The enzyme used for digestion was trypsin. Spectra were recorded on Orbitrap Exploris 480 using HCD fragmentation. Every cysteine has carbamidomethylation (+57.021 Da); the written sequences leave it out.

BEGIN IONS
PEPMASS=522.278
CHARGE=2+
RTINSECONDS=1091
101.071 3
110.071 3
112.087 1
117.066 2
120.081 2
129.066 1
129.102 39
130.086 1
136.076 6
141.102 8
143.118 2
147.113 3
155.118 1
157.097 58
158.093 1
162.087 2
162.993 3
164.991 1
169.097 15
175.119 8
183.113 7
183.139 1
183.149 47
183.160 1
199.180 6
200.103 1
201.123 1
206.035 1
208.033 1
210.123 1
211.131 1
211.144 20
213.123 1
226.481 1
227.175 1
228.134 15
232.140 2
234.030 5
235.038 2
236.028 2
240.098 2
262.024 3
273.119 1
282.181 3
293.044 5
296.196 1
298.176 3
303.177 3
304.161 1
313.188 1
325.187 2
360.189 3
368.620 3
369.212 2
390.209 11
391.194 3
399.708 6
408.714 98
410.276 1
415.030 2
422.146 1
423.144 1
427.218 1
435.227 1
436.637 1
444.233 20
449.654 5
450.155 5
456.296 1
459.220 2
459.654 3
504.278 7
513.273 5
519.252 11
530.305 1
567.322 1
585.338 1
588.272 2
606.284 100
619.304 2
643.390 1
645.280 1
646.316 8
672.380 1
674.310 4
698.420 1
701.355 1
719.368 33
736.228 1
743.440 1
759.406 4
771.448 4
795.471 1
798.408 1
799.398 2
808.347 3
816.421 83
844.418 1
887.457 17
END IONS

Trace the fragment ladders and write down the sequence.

The neutral mass calculated from the precursor m/z 522.278 and charge 2+ is 1042.541 Da.

From a start of water plus a proton (19.018), the y ions read from the C-terminal end:
y1 175.119: +156.101 = R
y2 232.140: +57.021 = G
y3 303.177: +71.037 = A
y4 390.209: +87.032 = S
y5 519.252: +129.043 = E
y6 606.284: +87.032 = S
y7 719.368: +113.084 = L/I
y8 816.421: +97.053 = P
y9 887.457: +71.036 = A
From the last y ion to the whole peptide (MH+): 156.09 = perhaps R, or G + V (order unknown)

Stepping through the b ions from the N-terminus, beginning from a proton (1.007):
b? 157.097: +156.090 = perhaps R, or G + V (order unknown)
b? 228.134: +71.037 = A
b? 325.187: +97.053 = P

These steps get as far as {156.090}APLSESAGR, leaving the gaps open. Each L may be isoleucine.

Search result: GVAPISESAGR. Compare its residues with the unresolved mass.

- GV: calculated 156.090, observed 156.090
Total: 1042.541 Da calculated, 1042.541 Da from the precursor.

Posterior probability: 0.99
Fragment ions:
175.119 y1
232.140 y2
303.177 y3
390.209 y4
519.252 y5
606.284 y6
719.368 y7
360.189 y7(2+)
816.421 y8
408.714 y8(2+)
887.457 y9
444.233 y9(2+)
157.097 b2
228.134 b3
325.187 b4
158.093 y1-NH3
588.272 y6-H2O
701.355 y7-H2O
798.408 y8-H2O
799.398 y8-NH3
399.708 y8-H2O(2+)
435.227 y9-H2O(2+)
210.123 b3-H2O
129.102 a2
513.273 precursor-H2O(2+)
101.071 internal AG-CO
129.066 internal AG
141.102 internal AP-CO
169.097 internal AP
183.113 internal IS-H2O
183.149 internal PI-CO
201.123 internal IS
211.144 internal PI
282.181 internal API
298.176 internal PIS
369.212 internal APIS
427.218 internal PISE
112.087 imm R-NH3